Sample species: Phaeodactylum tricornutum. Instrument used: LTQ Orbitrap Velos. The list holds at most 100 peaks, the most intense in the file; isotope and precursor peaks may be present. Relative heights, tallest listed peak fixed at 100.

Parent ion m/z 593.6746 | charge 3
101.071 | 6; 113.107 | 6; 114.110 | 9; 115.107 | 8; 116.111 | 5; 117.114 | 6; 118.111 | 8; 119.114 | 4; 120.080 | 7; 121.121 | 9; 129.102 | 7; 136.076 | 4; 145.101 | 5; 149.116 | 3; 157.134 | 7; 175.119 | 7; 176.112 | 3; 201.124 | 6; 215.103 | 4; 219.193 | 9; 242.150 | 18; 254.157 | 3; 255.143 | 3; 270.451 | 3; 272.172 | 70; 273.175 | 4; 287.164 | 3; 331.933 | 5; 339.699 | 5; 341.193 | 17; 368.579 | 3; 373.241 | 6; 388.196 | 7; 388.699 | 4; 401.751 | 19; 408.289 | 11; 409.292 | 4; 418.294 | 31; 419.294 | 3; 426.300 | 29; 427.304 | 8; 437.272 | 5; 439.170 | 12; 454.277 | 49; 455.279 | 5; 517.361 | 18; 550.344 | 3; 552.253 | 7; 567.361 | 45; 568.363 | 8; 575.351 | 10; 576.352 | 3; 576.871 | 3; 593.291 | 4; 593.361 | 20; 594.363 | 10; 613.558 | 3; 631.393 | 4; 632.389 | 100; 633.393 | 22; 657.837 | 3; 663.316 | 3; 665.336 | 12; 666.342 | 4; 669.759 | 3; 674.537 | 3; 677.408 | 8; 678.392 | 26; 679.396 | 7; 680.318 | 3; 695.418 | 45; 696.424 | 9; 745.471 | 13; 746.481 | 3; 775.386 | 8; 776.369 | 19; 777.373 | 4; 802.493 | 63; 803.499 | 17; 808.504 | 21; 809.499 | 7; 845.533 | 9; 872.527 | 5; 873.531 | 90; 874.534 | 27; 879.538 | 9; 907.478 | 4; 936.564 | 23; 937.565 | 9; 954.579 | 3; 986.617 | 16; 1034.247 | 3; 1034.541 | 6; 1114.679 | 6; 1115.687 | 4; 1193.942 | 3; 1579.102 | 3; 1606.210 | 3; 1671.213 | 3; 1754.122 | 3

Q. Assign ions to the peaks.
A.
632.39	b_3+
873.53	b_6+
272.17	y_2+
802.49	b_5+
454.28	y_4-H3PO4+
695.42	y_6-H3PO4+
567.36	y_5-H3PO4+
418.29	b_1+
874.53	b_6+ 13C
936.56	y_9-H3PO4+
633.39	b_3+ 13C
808.50	y_7-H3PO4+
776.37	y_6-NH3+
517.36	b_2+
242.15	IQ internal
803.50	b_5+ 13C
341.19	y_3-H3PO4+
986.62	b_7+
745.47	b_4+
665.34	y_5+
439.17	y_3+
121.12	reporter
937.57	y_9-H3PO4+ 13C
696.42	y_6-H3PO4+ 13C
845.53	a_6+
879.54	y_8-H3PO4+
114.11	reporter
775.39	y_6-H2O+
568.36	y_5-H3PO4+ 13C
115.11	reporter
118.11	reporter
809.50	y_7-H3PO4+ 13C
175.12	y_1+
552.25	y_4+
388.20	y_6-H2O++
101.07	imm. Q
1114.68	b_8+
117.11	reporter
113.11	reporter
1034.54	y_9+
116.11	reporter
455.28	y_4-H3PO4+ 13C
119.11	reporter
273.18	y_2+ 13C
777.37	y_6-NH3+ 13C
388.70	y_6-H2O++ 13C
666.34	y_5+ 13C
215.10	VD internal
1115.69	b_8+ 13C
419.29	b_1+ 13C
746.48	b_4+ 13C
254.16	y_2-H2O+
255.14	y_2-NH3+

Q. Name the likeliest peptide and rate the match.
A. [+304.2054]-LVDIGAIQLLS[+79.9663]PR
Conf.: 99%

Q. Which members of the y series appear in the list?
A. y1, y2, y3, y4, y5 and y9.

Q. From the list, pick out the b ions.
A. b1, b2, b3, b4, b5, b6, b7 and b8.

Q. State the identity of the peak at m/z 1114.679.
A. Peak m/z 1114.679 -> b_8+: the first 8 residues (LVDIGAIQ), charge 1+.

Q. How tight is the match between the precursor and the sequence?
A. Calculation gives m/z 593.6743, hence an error of +0.6 ppm.